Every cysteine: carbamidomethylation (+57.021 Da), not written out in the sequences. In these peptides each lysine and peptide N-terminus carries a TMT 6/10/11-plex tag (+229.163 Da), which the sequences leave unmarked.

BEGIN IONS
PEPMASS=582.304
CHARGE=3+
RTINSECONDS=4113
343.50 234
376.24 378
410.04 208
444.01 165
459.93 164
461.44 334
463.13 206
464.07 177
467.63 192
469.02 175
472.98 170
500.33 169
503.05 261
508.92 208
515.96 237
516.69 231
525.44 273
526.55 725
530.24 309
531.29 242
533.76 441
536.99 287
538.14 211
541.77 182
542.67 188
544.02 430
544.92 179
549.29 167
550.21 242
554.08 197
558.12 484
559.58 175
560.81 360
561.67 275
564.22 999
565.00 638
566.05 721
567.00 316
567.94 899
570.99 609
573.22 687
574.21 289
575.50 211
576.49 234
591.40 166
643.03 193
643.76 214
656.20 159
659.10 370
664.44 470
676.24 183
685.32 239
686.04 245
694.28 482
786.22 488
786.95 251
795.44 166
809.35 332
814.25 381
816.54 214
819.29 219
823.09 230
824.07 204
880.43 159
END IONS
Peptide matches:
1. TEVSYLEIYNER (90%)
PTMs: only the fixed ones
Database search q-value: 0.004
Order taken from the database: T1-S4, L6-E7, I8-Y9, N10-E11
Peak annotations:
* 694.28 = y5
* 469.02 = y7++ +LE
* 550.21 = y8++ +Y
* 809.35 = b5
* 526.55 = b7++ +LE
* 664.44 = b9++ +IY
* 786.22 = b11++ +NE
* 576.49 = precursor-H2O+++

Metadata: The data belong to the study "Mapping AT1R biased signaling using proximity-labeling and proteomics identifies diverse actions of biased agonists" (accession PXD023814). This one is from Homo sapiens. The digest was prepared with trypsin. MS/MS fragmentation: CID. Fragment masses are of low resolution, good to about 0.5 m/z.